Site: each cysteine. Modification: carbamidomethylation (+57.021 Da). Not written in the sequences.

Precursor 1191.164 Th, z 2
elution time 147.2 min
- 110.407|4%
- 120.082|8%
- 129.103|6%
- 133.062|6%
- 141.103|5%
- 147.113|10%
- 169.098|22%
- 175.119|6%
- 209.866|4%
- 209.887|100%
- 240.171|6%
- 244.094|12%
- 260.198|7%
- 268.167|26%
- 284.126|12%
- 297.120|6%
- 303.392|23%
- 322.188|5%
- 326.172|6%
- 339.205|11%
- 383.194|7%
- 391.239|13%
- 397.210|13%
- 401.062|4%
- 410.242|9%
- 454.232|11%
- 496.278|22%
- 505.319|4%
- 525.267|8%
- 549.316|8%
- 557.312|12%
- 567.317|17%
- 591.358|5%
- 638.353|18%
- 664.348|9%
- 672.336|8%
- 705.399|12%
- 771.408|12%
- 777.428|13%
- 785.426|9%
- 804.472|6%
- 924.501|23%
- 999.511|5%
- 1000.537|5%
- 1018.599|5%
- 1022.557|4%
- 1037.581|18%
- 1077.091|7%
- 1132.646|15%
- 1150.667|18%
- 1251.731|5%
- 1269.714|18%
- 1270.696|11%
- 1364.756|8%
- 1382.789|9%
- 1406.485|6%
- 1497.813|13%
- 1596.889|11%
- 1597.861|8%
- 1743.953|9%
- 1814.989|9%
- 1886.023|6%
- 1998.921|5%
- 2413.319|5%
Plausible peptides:
1. IDPAVAAFVDIHNTLVNSLMIK (very likely, 90%)
PTMs: none
Molecular formula: C108H177N27O31S
Intensity explained: 46%
Cleavages seen: 18 of 21
Neutral mass: 2380.313 Da
Residues the ladder does not order: I1-D2, T14-L15, S18-L19
Peak annotations:
120.082 → imm(F)
129.103 → y1-H2O
147.113 → y1
260.198 → y2
268.167 → int PAV
284.126 → int DPA
326.172 → b3
339.205 → int PAVA
383.194 → int DPAV
391.239 → y3
397.210 → b4
410.242 → int PAVAA
496.278 → b5
557.312 → int PAVAAF
567.317 → b6
591.358 → y5
638.353 → b7
705.399 → y6
785.426 → b8
804.472 → y7
999.511 → b10
1018.599 → y9
1077.091 → y20 2+
1132.646 → y10
1269.714 → y11
1382.789 → y12
1497.813 → y13
1596.889 → y14
1743.953 → y15
1814.989 → y16
1886.023 → y17

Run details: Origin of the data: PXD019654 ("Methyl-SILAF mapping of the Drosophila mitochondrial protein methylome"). The biological source of the sample is Drosophila melanogaster. Enzyme used for proteolysis: trypsin. The fragments were produced by HCD.